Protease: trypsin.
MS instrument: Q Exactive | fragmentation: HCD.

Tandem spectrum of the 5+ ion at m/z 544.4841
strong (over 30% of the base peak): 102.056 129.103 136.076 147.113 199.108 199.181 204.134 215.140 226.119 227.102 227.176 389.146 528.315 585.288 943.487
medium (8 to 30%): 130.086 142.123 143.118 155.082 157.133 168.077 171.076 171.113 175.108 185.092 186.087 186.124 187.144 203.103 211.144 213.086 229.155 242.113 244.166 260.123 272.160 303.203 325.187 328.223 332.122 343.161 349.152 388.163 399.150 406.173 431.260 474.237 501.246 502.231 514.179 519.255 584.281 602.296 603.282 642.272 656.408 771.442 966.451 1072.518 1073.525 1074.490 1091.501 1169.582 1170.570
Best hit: QGYGLTETTSAILITPEGDDKPGAVGK
Confidence: 0.99
Formula: C118H192N30O43
Calculated mass: 2717.3760 Da
Bonds covered: 14 of 26
Stretches of unproven order: Q1-G2, T6-T15, G18-D19, G23-A24
Ions assigned:
Imm-E: 102.056
y1-18: 129.103
y1-17: 130.086
Imm-Y: 136.076
GL-28 internal: 143.118
y1: 147.113
PG internal: 155.082
b2-18: 168.077
GL internal: 171.113
TT-28 internal: 175.108
TT-18 internal: 185.092
b2: 186.087
y2-18: 186.124
LT-28 internal: 187.144
TP internal: 199.108
IL-28 internal: 199.181
TT internal: 203.103
y2: 204.134
LT internal: 215.140
PGA internal: 226.119
PE internal: 227.102
IL internal: 227.176
TSA-18 internal: 242.113
TSA internal: 260.123
GLT internal: 272.160
y3: 303.203
PGAV internal: 325.187
LIT internal: 328.223
b3-17: 332.122
b3: 349.152
b4-18: 388.163
b4-17: 389.146
PEGD internal: 399.150
b4: 406.173
y5: 431.260
b5-18: 501.246
b5-17: 502.231
PEGDD internal: 514.179
b5: 519.255
y6: 528.315
y12^2: 585.288
b6-18: 602.296
b6-17: 603.282
PEGDDK internal: 642.272
y7: 656.408
y8: 771.442
y10: 943.487
y11: 1072.518
y11 iso1: 1073.525
b11-18: 1091.501
y12: 1169.582